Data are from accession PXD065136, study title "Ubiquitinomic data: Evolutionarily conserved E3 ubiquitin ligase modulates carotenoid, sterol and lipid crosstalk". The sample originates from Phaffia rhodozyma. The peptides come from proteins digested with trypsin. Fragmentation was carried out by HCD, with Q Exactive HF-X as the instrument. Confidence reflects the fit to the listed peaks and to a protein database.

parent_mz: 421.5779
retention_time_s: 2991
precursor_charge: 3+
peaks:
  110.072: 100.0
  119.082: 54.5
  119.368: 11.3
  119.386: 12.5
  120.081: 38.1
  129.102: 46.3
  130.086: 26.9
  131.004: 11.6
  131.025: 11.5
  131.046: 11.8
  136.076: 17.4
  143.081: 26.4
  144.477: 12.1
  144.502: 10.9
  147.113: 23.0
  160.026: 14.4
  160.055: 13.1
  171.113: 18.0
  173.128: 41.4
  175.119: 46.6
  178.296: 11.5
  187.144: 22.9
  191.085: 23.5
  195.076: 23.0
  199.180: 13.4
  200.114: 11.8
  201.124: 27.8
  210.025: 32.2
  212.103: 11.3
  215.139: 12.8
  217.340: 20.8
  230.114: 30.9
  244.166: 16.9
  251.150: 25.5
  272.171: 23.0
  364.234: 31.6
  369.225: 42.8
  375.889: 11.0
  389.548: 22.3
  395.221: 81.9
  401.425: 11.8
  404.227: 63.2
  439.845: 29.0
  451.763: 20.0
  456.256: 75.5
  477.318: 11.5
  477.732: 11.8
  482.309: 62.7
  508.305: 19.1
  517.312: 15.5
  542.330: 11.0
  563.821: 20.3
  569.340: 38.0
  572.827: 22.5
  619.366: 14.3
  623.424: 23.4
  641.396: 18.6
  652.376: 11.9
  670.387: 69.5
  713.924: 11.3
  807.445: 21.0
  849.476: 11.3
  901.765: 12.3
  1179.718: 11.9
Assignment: TQLLHTLSPPR (prob. 99%)
Calculated mass: 1261.7143 Da
Precursor mass error: -1.9 ppm
Bond coverage: 8 of 10
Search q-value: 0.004
Protein match: NADH-cytochrome b-5 reductase (A0A0F7SWF9)
Location: 269-279
Taxon: Phaffia rhodozyma
Peptide ends: one end was not made by the enzyme
Residues whose order the peaks leave open: T1-Q2
Ion assignments:
m/z 110.07: Imm-H
m/z 173.13: int(LS-28)
m/z 175.12: y1
m/z 187.14: int(TL-28)
m/z 201.12: int(LS)
m/z 212.10: b2-18
m/z 215.14: int(TL)
m/z 230.11: b2
m/z 251.15: int(LH)
m/z 272.17: y2
m/z 364.23: int(LLH)
m/z 369.23: y3
m/z 395.22: y7-18^2
m/z 404.23: y7^2
m/z 451.76: y8-18^2
m/z 456.26: y4
m/z 508.31: y9-18^2
m/z 517.31: y9^2
m/z 569.34: y5
m/z 572.83: y10-17^2
m/z 652.38: y6-18
m/z 670.39: y6
m/z 807.45: y7